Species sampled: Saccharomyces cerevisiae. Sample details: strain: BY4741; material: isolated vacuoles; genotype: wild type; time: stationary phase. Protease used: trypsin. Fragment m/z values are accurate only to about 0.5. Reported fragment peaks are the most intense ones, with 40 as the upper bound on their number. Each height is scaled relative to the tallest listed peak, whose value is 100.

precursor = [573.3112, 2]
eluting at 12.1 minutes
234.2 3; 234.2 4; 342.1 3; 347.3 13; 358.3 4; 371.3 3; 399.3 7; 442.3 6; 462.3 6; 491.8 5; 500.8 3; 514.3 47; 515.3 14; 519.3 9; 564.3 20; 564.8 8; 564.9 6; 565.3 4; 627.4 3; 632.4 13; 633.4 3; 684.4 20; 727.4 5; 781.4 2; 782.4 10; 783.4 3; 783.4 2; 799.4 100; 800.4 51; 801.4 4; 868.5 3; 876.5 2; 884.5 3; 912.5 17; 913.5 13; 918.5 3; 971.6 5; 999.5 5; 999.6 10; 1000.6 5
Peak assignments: y(2) at 234.2; y(3) at 347.3; y(4) at 462.3; y(5) at 519.3; y(6) at 632.4; y(8) at 876.5; b(3) at 399.3; b(4) at 514.3; b(5) at 627.4; b(6) at 684.4; b(7) at 799.4; b(8) at 912.5; b(9) at 999.6; b(7)-18 at 781.4; b(7)-17 at 782.4; a(3) at 371.3; a(8) at 884.5; precursor-18(2+) at 564.3; b(4)+i at 515.3; y(6)+i at 633.4; b(7)-17+i at 783.4; b(7)+i at 800.4; b(9)+i at 1000.6
Match: RIEDIGDLSK
ID confidence: 99%
PTMs: none
Calculated monoisotopic mass: 1144.6088 Da
Precursor mass error: -0.8 ppm
Matched intensity: 82%